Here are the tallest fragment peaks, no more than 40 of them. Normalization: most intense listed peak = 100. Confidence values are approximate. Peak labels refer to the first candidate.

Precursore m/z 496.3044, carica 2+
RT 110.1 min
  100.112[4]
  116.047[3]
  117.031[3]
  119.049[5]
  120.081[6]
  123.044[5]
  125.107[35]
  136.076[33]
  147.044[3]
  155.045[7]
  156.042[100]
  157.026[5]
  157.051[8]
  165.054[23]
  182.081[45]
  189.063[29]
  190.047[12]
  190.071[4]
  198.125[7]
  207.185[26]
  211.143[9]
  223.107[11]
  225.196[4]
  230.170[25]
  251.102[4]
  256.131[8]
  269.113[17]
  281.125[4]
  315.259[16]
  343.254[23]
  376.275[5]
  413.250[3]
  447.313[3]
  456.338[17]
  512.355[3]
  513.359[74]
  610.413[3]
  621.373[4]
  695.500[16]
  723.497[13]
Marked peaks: imm. Y = 136.076, y1 = 182.081, intact tag = 230.170, y2-H2O = 251.102, y2 = 269.113, a1 = 315.259, b1 = 343.254, b2 = 456.338, b3 = 513.359, b4 = 610.413, a5 = 695.500, b5 = 723.497
Ranking: {"[TMT6plex]-ILGPLSY": "very strong"}
Mods: a TMT 6/10/11-plex tag on the N-terminus | Chemical formula: C45[13C]4H79N8[15N]O12 | Theoretical neutral mass: 990.5953 Da | Intensity explained: 46% | From protein: Lumican (LUM, A0A8C0SV20) | Species: Canis lupus | Observed mass: 990.594 Da | Order taken from the database: none

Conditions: This sample is of Canis lupus familiaris origin. Conditions of this sample: material: cerebrospinal fluid. Digestion of the proteins employed trypsin. Source instrument: Q Exactive Plus.